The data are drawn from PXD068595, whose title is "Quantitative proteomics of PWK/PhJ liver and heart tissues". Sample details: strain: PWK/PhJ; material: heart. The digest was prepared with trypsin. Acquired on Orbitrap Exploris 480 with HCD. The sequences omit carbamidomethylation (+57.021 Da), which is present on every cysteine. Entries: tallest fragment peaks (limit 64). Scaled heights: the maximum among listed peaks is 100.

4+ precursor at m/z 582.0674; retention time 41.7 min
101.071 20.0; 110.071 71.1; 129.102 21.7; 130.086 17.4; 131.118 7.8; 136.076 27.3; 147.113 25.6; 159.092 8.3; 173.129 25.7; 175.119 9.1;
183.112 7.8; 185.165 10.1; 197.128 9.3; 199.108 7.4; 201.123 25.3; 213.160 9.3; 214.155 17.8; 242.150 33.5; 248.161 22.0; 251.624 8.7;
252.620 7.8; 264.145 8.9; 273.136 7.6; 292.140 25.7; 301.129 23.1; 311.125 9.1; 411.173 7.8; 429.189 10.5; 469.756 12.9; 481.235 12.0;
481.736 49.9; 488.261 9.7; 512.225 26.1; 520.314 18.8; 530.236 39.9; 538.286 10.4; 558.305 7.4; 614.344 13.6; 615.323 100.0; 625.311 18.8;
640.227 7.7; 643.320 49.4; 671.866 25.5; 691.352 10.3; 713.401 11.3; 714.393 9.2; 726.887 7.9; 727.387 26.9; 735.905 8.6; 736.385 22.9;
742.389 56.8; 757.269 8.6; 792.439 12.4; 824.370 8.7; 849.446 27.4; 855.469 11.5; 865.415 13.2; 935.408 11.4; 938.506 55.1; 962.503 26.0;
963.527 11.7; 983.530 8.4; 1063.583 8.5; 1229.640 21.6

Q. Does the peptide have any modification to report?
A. No, there is none to report.

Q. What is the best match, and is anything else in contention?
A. HYQTLVIQLPGHPQHQTVTK [99%]

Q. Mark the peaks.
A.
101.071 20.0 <imm(Q)>; 110.071 71.1 <imm(H)>; 129.102 21.7 <y_1-18>; 130.086 17.4 <y_1-17>; 131.118 7.8 <?>; 136.076 27.3 <imm(Y)>; 147.113 25.6 <y_1>; 159.092 8.3 <?>; 173.129 25.7 <int. TV-28>; 175.119 9.1 <?>;
183.112 7.8 <int. TV-18>; 185.165 10.1 <int. LV-28>; 197.128 9.3 <?>; 199.108 7.4 <?>; 201.123 25.3 <int. TV>; 213.160 9.3 <int. LV>; 214.155 17.8 <int. IQ-28>; 242.150 33.5 <int. IQ>; 248.161 22.0 <y_2>; 251.624 8.7 <?>;
252.620 7.8 <?>; 264.145 8.9 <?>; 273.136 7.6 <a_2>; 292.140 25.7 <int. PGH>; 301.129 23.1 <b_2>; 311.125 9.1 <?>; 411.173 7.8 <b_3-18>; 429.189 10.5 <b_3>; 469.756 12.9 <y_8^2+>; 481.235 12.0 <?>;
481.736 49.9 <?>; 488.261 9.7 <?>; 512.225 26.1 <b_4-18>; 520.314 18.8 <?>; 530.236 39.9 <b_4>; 538.286 10.4 <y_9^2+>; 558.305 7.4 <?>; 614.344 13.6 <?>; 615.323 100.0 <y_11^2+>; 625.311 18.8 <b_5-18>;
640.227 7.7 <?>; 643.320 49.4 <b_5>; 671.866 25.5 <y_12^2+>; 691.352 10.3 <int. PQHQTV>; 713.401 11.3 <y_6>; 714.393 9.2 <a_6>; 726.887 7.9 <y_13-18^2+>; 727.387 26.9 <y_13-17^2+>; 735.905 8.6 <?>; 736.385 22.9 <?>;
742.389 56.8 <b_6>; 757.269 8.6 <?>; 792.439 12.4 <y_14^2+>; 824.370 8.7 <?>; 849.446 27.4 <?>; 855.469 11.5 <b_7>; 865.415 13.2 <?>; 935.408 11.4 <?>; 938.506 55.1 <y_8>; 962.503 26.0 <?>;
963.527 11.7 <?>; 983.530 8.4 <b_8>; 1063.583 8.5 <?>; 1229.640 21.6 <y_11>

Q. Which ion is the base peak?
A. m/z 615.323 is identified as y_11^2+, representing the last 11 residues (PGHPQHQTVTK), charge 2+.

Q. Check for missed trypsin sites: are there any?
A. Missed sites: 0.

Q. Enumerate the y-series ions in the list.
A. y1, y2, y6, y8, y9, y11, y12 and y14.